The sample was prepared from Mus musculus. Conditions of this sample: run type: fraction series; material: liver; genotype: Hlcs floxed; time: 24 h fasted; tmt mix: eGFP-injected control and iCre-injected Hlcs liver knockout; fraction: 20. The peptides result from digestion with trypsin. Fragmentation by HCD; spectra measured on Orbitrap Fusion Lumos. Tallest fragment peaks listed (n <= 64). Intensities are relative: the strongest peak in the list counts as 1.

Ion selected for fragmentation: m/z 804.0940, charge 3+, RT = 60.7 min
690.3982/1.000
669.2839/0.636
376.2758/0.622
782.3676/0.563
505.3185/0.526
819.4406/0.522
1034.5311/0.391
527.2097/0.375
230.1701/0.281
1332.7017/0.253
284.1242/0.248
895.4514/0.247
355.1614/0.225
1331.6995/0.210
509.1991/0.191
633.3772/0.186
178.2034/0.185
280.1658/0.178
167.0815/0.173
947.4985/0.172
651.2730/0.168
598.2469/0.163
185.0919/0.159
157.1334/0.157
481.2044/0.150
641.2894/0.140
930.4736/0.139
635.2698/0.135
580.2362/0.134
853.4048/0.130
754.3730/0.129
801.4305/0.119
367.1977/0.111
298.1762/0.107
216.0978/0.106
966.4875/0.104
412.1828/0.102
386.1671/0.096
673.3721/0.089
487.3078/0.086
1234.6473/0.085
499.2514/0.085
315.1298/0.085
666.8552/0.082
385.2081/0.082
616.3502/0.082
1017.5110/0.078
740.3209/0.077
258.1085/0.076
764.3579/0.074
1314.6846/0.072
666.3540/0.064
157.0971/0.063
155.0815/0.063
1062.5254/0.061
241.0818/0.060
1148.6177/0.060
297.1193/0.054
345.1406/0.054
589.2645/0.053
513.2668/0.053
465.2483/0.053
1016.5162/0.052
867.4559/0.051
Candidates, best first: {"AIPGEAGDAAILPSLSQEGQEK[TMT6plex]": "near certain"}
PTMs: a TMT 6/10/11-plex tag on K22
Calculated monoisotopic mass: 2409.2590 Da
Intensity explained: 75%
Bonds covered: 12 of 21
Organism: Mus musculus
Order taken from the database: A1-A9, S14-L15
Marked peaks: y1 376.2758; y2 505.3185; y3 633.3772; y4 690.3982; y5 819.4406; y6 947.4985; y7 1034.5311; y9 1234.6473; y10 1331.6995; y10++ 666.3540; b9 782.3676; b10 853.4048; b11 966.4875; y2-H2O 487.3078; y3-NH3 616.3502; y4-NH3 673.3721; y5-H2O 801.4305; y6-NH3 930.4736; y6-H2O++ 465.2483; y7-H2O 1016.5162; y7-NH3 1017.5110; y10-NH3 1314.6846; b9-H2O 764.3579; a2 157.1334; a9 754.3730; int(PG) 155.0815; int(PS-CO) 157.0971; int(PS-H2O) 167.0815; int(PS) 185.0919; int(SQ) 216.0978; int(QE) 258.1085; int(LPS-H2O) 280.1658; int(PGE) 284.1242; int(QEG-H2O) 297.1193; int(LPS) 298.1762; int(QEG) 315.1298; int(SQE) 345.1406; int(PGEA) 355.1614; int(PSLS) 385.2081; int(PGEAG) 412.1828; int(PSLSQ) 513.2668; int(PGEAGD) 527.2097; tag ion 230.1701; y10++ isotope 666.8552; y10 isotope 1332.7017